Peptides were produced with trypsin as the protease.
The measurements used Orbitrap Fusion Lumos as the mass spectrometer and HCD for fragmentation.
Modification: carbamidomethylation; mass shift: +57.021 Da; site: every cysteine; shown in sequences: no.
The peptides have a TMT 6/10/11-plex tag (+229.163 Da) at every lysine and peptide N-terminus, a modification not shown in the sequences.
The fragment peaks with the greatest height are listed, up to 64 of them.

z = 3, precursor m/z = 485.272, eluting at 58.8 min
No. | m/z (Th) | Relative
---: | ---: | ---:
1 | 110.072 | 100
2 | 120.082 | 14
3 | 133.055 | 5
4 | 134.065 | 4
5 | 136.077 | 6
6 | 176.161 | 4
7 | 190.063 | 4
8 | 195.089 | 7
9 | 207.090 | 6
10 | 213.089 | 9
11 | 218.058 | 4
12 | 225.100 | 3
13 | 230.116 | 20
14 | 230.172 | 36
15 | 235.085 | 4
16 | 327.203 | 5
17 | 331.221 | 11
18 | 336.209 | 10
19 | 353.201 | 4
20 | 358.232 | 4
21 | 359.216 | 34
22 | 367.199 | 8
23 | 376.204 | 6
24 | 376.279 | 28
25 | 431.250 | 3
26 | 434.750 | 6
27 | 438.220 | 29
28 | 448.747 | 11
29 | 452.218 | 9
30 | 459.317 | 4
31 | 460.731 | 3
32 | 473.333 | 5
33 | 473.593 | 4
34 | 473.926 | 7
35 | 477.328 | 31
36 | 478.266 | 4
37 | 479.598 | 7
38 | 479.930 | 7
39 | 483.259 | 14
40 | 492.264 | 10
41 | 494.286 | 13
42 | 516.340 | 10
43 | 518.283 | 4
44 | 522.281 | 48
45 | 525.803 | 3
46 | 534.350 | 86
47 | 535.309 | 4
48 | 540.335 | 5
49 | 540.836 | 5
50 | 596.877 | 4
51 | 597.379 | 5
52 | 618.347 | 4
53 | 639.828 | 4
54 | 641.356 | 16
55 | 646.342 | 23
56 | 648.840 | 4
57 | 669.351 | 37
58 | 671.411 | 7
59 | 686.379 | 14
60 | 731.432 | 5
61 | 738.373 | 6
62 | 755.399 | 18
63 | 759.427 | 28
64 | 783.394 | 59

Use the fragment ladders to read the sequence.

The precursor, m/z 485.272 with charge state 3+, has neutral mass 1452.794 Da.

Beginning at water plus a proton (19.018), read the y ions from the C-terminus:
y1 376.279: +357.261 = K(+229.16)
y2 477.328: +101.049 = T
y3 534.350: +57.022 = G
y4 671.411: +137.061 = H
Taking the last y ion from MH+ leaves 782.39 = residues not identified by this step

From the N-terminus, the b series, with one proton (1.007) as its origin:
b1 359.216: +358.209 = E with the terminal +229.16
b2 522.281: +163.065 = Y
b3 669.351: +147.070 = F
b4 783.394: +114.043 = N

The sequence assigned to this spectrum is EYFNHGTK, and its computed mass is 1452.777 Da.

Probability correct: 0.99
Fragment matches: 110.072 (imm H); 120.082 (imm F); 136.077 (imm Y); 195.089 (HG internal); 230.172 (whole tag); 327.203 (y4-H2O++); 331.221 (a1); 336.209 (y4++); 359.216 (b1); 376.279 (y1); 452.218 (b5-NH3++); 459.317 (y2-H2O); 460.731 (b5++); 477.328 (y2); 479.598 (precursor-NH3+++); 479.930 (precursor-NH3+++ isotope); 494.286 (a2); 516.340 (y3-H2O); 522.281 (b2); 534.350 (y3); 641.356 (a3); 669.351 (b3); 671.411 (y4); 755.399 (a4); 783.394 (b4)